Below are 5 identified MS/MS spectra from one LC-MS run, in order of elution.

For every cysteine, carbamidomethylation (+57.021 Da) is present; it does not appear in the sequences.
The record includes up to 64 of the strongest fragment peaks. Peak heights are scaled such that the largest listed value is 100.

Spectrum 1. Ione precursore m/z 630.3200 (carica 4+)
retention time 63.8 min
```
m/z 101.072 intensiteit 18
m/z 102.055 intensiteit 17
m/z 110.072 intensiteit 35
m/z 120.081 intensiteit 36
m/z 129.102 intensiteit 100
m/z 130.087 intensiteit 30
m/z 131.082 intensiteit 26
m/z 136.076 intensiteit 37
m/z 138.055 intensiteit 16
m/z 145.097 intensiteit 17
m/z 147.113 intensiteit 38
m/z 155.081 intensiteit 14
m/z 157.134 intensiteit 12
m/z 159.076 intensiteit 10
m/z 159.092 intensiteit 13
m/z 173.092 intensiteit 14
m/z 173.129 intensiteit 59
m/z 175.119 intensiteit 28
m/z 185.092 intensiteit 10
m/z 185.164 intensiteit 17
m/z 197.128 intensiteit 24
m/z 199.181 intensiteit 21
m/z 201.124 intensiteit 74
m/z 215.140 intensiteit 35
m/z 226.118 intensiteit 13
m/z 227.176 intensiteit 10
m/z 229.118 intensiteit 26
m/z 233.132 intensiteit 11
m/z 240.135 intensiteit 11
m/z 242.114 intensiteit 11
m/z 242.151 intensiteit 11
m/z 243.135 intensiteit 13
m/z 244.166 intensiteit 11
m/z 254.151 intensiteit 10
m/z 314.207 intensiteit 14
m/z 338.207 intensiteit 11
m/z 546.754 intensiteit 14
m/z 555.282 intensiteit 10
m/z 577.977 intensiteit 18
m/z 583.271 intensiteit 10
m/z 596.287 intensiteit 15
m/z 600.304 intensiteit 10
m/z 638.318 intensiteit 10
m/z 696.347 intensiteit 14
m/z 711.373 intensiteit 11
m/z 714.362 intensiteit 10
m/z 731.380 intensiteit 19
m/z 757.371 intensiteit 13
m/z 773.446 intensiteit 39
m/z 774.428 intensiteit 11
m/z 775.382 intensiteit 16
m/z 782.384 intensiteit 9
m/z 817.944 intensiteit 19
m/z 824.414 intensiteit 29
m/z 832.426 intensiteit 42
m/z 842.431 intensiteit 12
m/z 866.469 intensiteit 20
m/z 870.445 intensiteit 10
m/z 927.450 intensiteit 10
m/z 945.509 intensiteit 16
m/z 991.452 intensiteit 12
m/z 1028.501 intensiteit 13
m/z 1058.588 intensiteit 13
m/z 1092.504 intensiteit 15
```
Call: ELIQKDDITASLVTTDHSEM[+15.9949]KK
Match confidence: 0.90
Mods: oxidation on M20
Calculated monoisotopic mass: 2517.2632 Da
Precursor error: -4.9 ppm
Protein match: Tyrosine-protein phosphatase non-receptor type 23 (PTPN23, Q9H3S7)
Assigned peaks:
Q immonium	101.072
a1	102.055
H immonium	110.072
y1-18	129.102
y1-17	130.087
y1	147.113
a2	215.140
b2	243.135
internal-LVT	314.207
b3-18	338.207
y9^2	546.754
y10^2	596.287
y5	638.318
y12^2	696.347
y6-18	757.371
y6	775.382
y14^2	782.384
b7-18	824.414
b7	842.431
y8-64	927.450
y8	991.452
y9-64	1028.501
y9	1092.504

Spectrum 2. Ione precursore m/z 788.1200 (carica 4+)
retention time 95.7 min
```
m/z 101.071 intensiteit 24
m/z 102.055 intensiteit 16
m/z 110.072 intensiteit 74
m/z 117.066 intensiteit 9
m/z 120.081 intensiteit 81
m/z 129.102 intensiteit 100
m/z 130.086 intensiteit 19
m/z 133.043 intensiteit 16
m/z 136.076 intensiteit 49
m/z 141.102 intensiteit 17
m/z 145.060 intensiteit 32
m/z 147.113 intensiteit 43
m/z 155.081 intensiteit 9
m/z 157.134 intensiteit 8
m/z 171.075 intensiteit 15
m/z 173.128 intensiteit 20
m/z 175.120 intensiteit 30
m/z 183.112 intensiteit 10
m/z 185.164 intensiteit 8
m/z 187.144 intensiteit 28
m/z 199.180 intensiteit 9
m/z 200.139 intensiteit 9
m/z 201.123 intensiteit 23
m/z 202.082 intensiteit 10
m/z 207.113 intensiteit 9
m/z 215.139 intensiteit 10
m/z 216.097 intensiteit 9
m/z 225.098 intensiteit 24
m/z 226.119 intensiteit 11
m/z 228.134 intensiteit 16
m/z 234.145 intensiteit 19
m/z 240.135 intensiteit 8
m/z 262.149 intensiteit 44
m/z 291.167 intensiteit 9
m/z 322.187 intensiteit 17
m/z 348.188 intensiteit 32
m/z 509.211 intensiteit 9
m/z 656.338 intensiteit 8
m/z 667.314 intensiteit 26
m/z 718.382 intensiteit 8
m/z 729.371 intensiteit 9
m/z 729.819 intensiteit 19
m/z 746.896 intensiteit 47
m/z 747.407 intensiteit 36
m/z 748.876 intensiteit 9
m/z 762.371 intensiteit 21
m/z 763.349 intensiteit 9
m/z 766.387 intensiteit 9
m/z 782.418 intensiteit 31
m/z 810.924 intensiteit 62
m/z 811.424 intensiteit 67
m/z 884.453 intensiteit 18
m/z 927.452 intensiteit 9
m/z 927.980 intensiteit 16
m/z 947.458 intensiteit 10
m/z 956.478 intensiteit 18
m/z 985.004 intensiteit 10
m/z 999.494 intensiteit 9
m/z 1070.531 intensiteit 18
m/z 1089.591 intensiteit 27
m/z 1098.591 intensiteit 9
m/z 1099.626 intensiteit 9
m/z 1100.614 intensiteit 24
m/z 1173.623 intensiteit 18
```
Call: SGGGGGRFSSCGGGGGSFGAGGGFGSRSLVNLGGSK
Match confidence: 0.90
Mods: only the fixed ones
Calculated monoisotopic mass: 3148.4493 Da
Precursor error: +0.5 ppm
Protein match: Keratin, type II cytoskeletal 1 (KRT1, P04264)
Assigned peaks:
a2	117.066
F immonium	120.081
y1-18	129.102
y1-17	130.086
C(cam) immonium	133.043
b2	145.060
y1	147.113
b3	202.082
internal-LGG	228.134
y2	234.145
y3	291.167
y4	348.188
y15^2	718.382
y16^2	746.896
b9	763.349
y17^2	782.418
y18^2	810.924
y18^2 M+1	811.424
y19^2	884.453
y20^2	927.980
y21^2	956.478
y22^2	985.004
y25^2	1070.531
y11-18	1099.626
y11-17	1100.614

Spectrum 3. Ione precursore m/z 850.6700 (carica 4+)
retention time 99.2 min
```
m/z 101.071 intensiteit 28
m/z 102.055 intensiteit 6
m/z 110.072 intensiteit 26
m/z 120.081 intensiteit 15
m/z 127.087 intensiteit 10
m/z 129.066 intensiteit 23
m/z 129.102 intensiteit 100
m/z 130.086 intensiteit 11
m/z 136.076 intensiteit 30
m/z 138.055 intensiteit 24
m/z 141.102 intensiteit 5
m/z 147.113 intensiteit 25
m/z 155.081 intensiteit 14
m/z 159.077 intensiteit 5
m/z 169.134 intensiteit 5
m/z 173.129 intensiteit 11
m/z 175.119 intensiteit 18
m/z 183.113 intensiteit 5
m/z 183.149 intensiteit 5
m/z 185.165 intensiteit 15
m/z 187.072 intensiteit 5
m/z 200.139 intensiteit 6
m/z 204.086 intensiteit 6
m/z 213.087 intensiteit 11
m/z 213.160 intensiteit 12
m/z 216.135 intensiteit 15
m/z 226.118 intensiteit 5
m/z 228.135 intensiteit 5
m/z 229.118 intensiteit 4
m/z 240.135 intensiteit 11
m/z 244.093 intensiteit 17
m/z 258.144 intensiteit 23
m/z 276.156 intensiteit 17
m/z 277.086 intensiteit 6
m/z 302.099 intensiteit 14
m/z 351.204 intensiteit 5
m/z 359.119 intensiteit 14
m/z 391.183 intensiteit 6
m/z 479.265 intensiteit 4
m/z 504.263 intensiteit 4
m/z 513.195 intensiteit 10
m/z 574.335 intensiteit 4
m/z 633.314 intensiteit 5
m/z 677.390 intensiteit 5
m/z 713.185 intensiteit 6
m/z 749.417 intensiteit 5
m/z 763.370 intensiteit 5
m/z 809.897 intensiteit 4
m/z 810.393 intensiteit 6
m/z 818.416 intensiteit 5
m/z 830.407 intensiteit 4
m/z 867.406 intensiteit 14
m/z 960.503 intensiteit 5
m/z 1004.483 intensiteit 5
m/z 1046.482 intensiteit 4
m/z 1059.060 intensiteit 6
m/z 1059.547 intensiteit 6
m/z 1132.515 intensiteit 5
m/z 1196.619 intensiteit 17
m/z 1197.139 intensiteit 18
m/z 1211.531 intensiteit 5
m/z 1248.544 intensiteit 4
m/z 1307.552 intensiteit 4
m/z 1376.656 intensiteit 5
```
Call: GADDAM[+15.9949]ESSKPGPVQVVLVQKDQHSFELDEK
Match confidence: 0.90
Mods: oxidation on M6
Calculated monoisotopic mass: 3398.6300 Da
Precursor error: +6.1 ppm
Protein match: Atlastin-3 (ATL3, Q6DD88)
Assigned peaks:
a2	101.071
E immonium	102.055
H immonium	110.072
F immonium	120.081
b2	129.066
y1-18	129.102
y1-17	130.086
y1	147.113
b3	244.093
y2-18	258.144
y2	276.156
internal-ADD	302.099
internal-PGPV	351.204
b4	359.119
y3	391.183
y4	504.263
b6-64	513.195
y5	633.314
y7	867.406
y8	1004.483
y9	1132.515
y21^2	1196.619

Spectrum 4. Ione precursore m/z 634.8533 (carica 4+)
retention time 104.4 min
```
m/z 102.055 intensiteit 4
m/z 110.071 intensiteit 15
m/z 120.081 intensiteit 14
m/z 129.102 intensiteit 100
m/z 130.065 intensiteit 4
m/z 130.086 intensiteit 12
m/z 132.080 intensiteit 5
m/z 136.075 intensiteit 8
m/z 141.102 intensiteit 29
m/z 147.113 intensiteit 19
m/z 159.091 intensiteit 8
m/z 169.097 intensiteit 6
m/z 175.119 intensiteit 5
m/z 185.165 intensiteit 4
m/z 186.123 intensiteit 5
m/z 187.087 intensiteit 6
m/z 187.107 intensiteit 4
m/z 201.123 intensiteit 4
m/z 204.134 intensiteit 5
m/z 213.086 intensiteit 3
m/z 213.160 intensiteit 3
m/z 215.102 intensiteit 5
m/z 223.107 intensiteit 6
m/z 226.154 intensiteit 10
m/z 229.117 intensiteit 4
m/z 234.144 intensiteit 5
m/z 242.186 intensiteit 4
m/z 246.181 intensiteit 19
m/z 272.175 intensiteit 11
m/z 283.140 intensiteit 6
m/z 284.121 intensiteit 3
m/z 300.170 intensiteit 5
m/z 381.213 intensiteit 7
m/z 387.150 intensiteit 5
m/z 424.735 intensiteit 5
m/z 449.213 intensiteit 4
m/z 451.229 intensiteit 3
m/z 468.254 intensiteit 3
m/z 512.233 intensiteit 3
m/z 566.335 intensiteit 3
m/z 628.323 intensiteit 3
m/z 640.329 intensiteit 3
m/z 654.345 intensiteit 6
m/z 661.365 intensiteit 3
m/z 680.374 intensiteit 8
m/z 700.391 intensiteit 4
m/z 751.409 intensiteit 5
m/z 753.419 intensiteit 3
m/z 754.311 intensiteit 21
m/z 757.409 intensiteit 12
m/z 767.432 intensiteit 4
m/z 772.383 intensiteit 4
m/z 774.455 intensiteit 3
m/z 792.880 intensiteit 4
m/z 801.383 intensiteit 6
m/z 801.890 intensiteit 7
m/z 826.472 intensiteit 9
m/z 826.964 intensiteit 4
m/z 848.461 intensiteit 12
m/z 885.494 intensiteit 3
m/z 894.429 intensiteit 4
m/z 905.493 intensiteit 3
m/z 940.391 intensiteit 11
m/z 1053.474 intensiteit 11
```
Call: IKGDVDVSAPKLEGELKGPELDVK
Match confidence: 0.90
Mods: none
Calculated monoisotopic mass: 2535.3796 Da
Precursor error: +1.8 ppm
Protein match: Neuroblast differentiation-associated protein AHNAK (AHNAK, Q09666)
Assigned peaks:
E immonium	102.055
y1-18	129.102
y1-17	130.086
b3-18^2	141.102
y1	147.113
b2	242.186
y2	246.181
internal-GPE	284.121
internal-GDVD	387.150
b6	628.323
internal-PKLEGE	654.345
y6	700.391
y7	757.409
y15^2	826.472
y8	885.494
y17^2	905.493
Further peaks fit a co-eluting peptide: LWGDRYFDPANGKFSK/3 at m/z 634.32, with y2 234.144, b2 300.170, y3 381.213, y6 680.374, y7 751.409, y8 848.461, b8 1053.474

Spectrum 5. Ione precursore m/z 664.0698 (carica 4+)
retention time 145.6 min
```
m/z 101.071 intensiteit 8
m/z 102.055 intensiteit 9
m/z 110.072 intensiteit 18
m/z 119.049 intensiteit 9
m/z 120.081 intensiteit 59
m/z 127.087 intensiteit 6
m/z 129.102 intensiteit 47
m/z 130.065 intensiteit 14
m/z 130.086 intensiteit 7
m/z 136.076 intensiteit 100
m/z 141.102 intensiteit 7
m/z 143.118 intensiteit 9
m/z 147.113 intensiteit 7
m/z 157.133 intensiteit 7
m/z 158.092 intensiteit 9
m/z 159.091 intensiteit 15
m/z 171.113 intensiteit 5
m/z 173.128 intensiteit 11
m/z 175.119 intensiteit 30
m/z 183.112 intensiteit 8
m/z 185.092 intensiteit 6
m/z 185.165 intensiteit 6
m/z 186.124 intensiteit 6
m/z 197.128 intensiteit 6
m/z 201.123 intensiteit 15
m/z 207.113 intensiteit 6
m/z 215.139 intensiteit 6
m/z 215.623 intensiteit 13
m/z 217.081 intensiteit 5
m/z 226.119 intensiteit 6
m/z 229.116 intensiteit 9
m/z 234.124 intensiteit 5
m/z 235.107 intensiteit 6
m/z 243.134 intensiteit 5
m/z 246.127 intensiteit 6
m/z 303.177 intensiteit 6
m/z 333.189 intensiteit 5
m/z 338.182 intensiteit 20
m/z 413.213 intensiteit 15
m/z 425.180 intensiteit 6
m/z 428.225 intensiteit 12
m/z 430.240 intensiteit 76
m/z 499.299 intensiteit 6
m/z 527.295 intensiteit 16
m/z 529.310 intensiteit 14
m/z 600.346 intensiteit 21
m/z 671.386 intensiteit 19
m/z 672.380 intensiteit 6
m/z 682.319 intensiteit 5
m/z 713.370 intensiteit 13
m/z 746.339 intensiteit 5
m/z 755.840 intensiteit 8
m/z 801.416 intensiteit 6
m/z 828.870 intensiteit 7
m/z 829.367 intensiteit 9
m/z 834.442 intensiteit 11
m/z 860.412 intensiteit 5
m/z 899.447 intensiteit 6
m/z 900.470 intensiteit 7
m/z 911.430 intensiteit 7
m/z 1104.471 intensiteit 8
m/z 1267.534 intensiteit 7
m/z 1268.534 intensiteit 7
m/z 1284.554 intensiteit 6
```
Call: RAAEVWM[+15.9949]DEYKNFYYAAVPSAR
Match confidence: 0.99
Mods: oxidation on M7
Calculated monoisotopic mass: 2652.2431 Da
Precursor error: +2.6 ppm
Protein match: Polypeptide N-acetylgalactosaminyltransferase 2 (GALNT2, Q10471)
Assigned peaks:
E immonium	102.055
F immonium	120.081
Y immonium	136.076
internal-AV-28	143.118
y1-17	158.092
W immonium	159.091
internal-AV	171.113
y1	175.119
internal-PS	185.092
internal-VP	197.128
internal-EV-28	201.123
y4-17^2	207.113
y4^2	215.623
internal-EV	229.116
internal-YA	235.107
y3	333.189
y4-17	413.213
internal-NFY	425.180
b4	428.225
y4	430.240
a5	499.299
b5	527.295
y5	529.310
y6	600.346
y7	671.386
b6	713.370
b12-18^2	746.339
b13^2	828.870
b13^2 M+1	829.367
y8	834.442
b7	860.412
b9	1104.471
b10	1267.534
b10 M+1	1268.534

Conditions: The origin of the sample is Homo sapiens. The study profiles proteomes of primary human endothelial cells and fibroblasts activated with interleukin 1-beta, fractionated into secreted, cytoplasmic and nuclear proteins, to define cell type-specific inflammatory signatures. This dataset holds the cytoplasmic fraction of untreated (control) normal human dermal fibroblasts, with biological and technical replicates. Cells fractionated into secreted, cytoplasmic and nuclear fractions; proteins digested for bottom-up data-dependent LC-MS/MS on a Q Exactive Orbitrap; MaxQuant label-free quantification. Experimental condition: material: primary fibroblasts; treatment: untreated control; extract: cytoplasmic fraction; method: LC-MS/MS data-dependent, Q Exactive, label-free. Cleaved with trypsin. Note that fragmentation was by HCD.